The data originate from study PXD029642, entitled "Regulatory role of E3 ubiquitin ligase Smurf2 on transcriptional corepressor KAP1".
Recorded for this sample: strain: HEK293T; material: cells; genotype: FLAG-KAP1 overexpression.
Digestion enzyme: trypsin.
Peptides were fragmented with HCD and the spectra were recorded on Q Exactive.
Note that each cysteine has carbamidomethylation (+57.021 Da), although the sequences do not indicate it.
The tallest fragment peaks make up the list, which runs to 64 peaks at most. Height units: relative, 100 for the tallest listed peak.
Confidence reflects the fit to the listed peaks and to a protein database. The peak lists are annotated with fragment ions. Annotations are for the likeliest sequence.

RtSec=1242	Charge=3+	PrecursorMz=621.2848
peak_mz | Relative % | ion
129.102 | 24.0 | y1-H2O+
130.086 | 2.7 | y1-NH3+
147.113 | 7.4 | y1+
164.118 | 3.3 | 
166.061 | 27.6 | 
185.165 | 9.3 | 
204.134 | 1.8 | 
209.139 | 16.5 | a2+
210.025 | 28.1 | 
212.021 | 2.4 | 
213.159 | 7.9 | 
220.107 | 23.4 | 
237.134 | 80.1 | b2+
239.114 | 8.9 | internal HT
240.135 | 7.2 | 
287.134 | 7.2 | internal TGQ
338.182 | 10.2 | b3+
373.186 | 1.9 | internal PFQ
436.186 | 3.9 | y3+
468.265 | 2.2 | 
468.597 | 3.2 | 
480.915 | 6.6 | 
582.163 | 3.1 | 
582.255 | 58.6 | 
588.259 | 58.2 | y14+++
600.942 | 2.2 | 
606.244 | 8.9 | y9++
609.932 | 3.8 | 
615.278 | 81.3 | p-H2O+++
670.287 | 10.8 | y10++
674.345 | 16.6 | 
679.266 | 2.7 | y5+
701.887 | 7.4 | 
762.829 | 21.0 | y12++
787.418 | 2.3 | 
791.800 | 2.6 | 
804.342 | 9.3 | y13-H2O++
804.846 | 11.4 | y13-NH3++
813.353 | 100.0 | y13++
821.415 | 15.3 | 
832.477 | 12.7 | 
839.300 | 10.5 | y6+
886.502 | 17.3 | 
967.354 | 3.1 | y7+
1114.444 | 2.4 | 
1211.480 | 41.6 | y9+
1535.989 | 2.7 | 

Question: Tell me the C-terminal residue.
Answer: Lysine, written K.

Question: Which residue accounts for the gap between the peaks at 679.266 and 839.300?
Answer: Observed difference: 160.034. Matching residue: cysteine (C) with carbamidomethylation. Residue mass: 160.031.

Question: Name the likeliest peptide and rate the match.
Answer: VHTGQKPFQCNECEK
Posterior probability: 99%